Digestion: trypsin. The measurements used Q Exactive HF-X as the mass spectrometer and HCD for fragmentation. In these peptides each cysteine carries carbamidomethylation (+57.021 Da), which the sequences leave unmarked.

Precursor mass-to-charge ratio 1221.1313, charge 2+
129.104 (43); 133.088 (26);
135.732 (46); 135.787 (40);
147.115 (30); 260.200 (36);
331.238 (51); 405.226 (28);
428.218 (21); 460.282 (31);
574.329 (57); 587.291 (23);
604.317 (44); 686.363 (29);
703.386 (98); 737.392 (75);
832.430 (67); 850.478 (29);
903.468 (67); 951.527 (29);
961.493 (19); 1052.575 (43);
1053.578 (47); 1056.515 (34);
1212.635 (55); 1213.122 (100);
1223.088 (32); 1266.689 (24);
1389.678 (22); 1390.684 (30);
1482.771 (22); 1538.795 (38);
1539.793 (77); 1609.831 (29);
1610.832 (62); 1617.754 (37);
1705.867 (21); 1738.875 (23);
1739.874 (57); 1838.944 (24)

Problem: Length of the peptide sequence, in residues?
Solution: 22 residues in total.

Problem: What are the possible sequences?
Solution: KFEQAVEAGSENVTTLYNEAIK
Est. probability: 0.99

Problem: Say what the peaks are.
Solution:
- b6+, 703.386
- y6+, 737.392
- b8+, 903.468
- b7+, 832.430
- y5+, 574.329
- y3+, 331.238
- y9+ 13C, 1053.578
- b5+, 604.317
- y1-H2O+, 129.104
- y9+, 1052.575
- y14+, 1538.795
- y2+, 260.200
- y4+, 460.282
- b13+ 13C, 1390.684
- y1+, 147.115
- y8+, 951.527
- b6-NH3+, 686.363
- y15+, 1609.831
- y7+, 850.478
- b5-NH3+, 587.291
- y16+, 1738.875
- b13+, 1389.678
- internal EQAV, 428.218

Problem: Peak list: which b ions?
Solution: b5, b6, b7, b8 and b13.